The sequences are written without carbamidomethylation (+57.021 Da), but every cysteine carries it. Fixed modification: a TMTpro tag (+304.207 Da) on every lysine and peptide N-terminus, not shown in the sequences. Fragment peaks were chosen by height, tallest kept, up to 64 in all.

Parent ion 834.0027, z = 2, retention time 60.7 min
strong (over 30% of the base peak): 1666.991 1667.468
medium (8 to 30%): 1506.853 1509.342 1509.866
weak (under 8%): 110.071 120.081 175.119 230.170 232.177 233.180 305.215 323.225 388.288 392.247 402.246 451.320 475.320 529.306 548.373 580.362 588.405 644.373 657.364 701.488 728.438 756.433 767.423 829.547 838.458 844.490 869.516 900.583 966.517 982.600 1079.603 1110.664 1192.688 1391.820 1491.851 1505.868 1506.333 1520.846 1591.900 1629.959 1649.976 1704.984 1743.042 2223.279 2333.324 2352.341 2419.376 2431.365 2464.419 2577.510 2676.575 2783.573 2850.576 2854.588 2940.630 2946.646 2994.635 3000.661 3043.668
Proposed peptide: GILLQANSDK
Estimated probability: 90%
Monoisotopic mass: 1665.9911 Da
Precursor error: -0.1 ppm
Intensity explained: 39%
Bonds covered: 6 of 9
Protein match: Kinesin-like protein KIF1A (Kif1a, F1M4A4)
Protein's organism: Rattus norvegicus
Measured neutral mass: 1665.991 Da
Residues whose order the peaks leave open: G1-I2, N7-D9
Identified fragments: 1666.991 prec; 451.320 y1; 305.215 cleaved tag; 838.458 y5; 701.488 b4; 588.405 b3; 966.517 y6; 829.547 b5; 1192.688 y8; 475.320 b2; 767.423 y4; 1079.603 y7; 900.583 b6

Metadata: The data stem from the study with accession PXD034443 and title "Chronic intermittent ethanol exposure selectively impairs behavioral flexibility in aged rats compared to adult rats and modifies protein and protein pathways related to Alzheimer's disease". In terms of species, the sample is from Rattus norvegicus. Experimental condition: material: hippocampus; time: aged (70 weeks old at start); tmt mix: ethanol gavage and water gavage rats; fraction: 12. Protein digestion was performed with trypsin. The measurements were made on Q Exactive HF.